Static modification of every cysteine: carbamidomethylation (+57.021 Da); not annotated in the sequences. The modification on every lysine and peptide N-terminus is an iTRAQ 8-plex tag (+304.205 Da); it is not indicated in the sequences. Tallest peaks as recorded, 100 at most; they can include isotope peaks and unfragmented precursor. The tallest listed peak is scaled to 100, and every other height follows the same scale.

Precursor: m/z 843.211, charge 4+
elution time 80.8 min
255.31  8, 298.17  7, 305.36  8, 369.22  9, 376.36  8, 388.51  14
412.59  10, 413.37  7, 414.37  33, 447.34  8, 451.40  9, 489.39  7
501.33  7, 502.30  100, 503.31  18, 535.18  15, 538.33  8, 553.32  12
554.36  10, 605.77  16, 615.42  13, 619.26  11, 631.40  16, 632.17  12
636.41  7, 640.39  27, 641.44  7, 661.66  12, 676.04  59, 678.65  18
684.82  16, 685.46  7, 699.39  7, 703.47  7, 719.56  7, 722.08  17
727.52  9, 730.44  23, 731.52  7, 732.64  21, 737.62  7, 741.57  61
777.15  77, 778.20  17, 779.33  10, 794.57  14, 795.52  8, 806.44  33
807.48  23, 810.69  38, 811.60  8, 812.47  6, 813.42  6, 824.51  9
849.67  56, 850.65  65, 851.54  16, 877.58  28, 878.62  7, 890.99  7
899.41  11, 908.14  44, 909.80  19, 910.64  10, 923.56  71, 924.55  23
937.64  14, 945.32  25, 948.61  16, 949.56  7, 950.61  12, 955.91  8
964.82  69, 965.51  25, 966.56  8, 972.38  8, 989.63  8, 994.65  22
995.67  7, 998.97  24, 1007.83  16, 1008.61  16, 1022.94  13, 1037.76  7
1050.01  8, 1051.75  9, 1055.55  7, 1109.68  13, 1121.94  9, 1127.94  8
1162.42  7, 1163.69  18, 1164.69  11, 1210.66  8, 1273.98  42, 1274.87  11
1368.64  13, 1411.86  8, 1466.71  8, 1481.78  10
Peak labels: b1 at 376.36; y4 at 414.37; b2 at 489.39; b3 at 636.41; y6 at 640.39; y6 isotope at 641.44; y10(2+) at 678.65; b4-H2O at 719.56; y11(2+) at 722.08; y7 at 727.52; b4 at 737.62; b12(2+) at 741.57; b13(2+) at 777.15; y8 at 824.51; b14(2+) or b5 at 850.65; b15(2+) at 908.14; y14(2+) at 909.80; y9 at 923.56; y9 isotope at 924.55; b6 at 937.64; y15(2+) at 945.32; b16(2+) at 964.82; b7 at 994.65; b7 isotope at 995.67; b8 at 1109.68; b9 at 1210.66; b19(2+) at 1273.98; b11 at 1368.64; b12 at 1481.78
Peptide call: ALM(ox)TLSGDTSALAFDLSKVPSPEAAPR
Probability correct: 99%
PTMs: oxidation on M3
Monoisotopic mass: 3368.8111 Da
Protein match: PAXX, non-homologous end joining factor (Paxx, A0A0G2QC22)
Position in protein: 116-142
Order taken from the database: L5-S6, S10-A11, F14-D15, P22-E23, A24-R27

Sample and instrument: The sample analysed here came from Rattus rattus. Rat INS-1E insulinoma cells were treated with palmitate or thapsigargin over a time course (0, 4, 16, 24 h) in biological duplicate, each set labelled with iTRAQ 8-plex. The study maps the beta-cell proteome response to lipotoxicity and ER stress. Recorded for this sample: material: INS-1E insulinoma cells; strain: INS-1E. The digest was prepared with trypsin. Spectra were acquired by CID fragmentation; the instrument was LTQ Orbitrap Velos. Fragment tolerance: 0.5 m/z.